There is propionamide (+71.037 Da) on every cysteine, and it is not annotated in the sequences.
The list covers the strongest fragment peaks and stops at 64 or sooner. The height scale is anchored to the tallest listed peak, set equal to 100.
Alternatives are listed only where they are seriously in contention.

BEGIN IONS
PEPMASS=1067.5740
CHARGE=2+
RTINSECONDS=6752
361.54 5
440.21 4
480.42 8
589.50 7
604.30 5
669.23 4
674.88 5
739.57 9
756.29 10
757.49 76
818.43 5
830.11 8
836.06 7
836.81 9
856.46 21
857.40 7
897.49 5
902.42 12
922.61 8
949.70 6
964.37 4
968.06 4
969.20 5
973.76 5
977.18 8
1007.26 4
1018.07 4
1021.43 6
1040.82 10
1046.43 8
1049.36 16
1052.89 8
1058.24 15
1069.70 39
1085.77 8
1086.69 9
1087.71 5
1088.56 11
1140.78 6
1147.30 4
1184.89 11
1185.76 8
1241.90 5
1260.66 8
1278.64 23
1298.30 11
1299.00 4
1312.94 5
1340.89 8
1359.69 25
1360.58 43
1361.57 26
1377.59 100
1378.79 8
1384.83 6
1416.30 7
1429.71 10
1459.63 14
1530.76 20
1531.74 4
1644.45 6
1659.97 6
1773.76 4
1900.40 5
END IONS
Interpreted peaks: 589.50 y5 | 757.49 y7 +PA | 856.46 y8 +V | 1429.71 y13 | 1530.76 y14 +T | 830.11 y15++ +K | 973.76 y18++ +TGE | 604.30 b6 | 1278.64 b12 | 1377.59 b13 +V | 1773.76 b17 | 818.43 b8-H2O | 1046.43 b10-H2O | 1147.30 b11-H2O | 1260.66 b12-H2O | 1359.69 b13-H2O | 1360.58 b13-NH3 | 1058.24 precursor-H2O++ | 857.40 y8 isotope | 1361.57 b13-NH3 isotope | 1378.79 b13 isotope | 1531.74 y14 isotope
Peptide: STTGEKTMLDTLVPAVETLK
How sure: near certain, 99%
Other candidates: none
Modified residues: none
Calculated mass: 2133.1239 Da
Mass error: +4.5 ppm
Explained intensity: 56%
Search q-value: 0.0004
Species: Eubacterium maltosivorans

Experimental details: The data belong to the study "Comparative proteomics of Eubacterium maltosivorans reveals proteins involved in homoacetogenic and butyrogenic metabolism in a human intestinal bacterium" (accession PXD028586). Sample species: Eubacterium maltosivorans. The sample: material: cells; time: late exponential phase. The proteins had been digested by trypsin. These are CID spectra acquired on LTQ Orbitrap. Expect fragment mass errors of up to 0.5 m/z.